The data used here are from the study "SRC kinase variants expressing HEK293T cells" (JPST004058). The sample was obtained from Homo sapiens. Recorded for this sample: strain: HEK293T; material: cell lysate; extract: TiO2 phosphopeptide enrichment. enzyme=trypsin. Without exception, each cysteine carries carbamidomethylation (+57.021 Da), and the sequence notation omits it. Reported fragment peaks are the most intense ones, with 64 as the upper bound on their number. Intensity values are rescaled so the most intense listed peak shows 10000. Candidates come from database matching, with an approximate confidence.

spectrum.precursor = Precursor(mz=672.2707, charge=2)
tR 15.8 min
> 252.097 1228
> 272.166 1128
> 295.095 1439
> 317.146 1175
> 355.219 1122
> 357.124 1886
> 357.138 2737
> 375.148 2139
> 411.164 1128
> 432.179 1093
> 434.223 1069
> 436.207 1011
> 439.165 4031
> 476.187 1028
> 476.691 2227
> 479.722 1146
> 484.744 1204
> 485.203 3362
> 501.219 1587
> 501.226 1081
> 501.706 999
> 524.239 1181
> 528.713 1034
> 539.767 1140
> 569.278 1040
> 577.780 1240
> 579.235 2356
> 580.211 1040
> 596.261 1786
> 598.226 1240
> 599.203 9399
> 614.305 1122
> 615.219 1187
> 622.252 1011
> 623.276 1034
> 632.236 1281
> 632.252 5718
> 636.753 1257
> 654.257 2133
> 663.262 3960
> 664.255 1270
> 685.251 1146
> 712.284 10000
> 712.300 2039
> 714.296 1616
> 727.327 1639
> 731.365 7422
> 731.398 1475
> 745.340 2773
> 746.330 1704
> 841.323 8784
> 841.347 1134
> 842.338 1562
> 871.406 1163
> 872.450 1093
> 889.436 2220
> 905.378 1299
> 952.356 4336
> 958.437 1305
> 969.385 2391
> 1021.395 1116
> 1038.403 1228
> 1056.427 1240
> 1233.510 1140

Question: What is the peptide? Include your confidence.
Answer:
- ADTSQEICS(+79.97)PR, 0.99

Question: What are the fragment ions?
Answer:
y3 439.165
y4 599.203
y5 712.284
y6 841.323
y7 969.385
y7^2 485.203
y8 1056.427
y8^2 528.713
y9^2 579.235
y10^2 636.753
b4 375.148
b6 632.252
b7 745.340
b8 905.378
y4-98 501.226
y5-98 614.305
y7-98 871.406
y7-17 952.356
y7-98^2 436.207
y7-18^2 476.187
y7-17^2 476.691
y8-98 958.437
y8-18 1038.403
y8-98^2 479.722
b4-18 357.138
b6-17 615.219
b7-18 727.327
p-98^2 623.276
p-18^2 663.262
int TSQ 317.146

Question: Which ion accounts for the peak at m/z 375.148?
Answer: The ion b4 gives the peak at m/z 375.148; it corresponds to the first 4 residues (ADTS), charge 1+.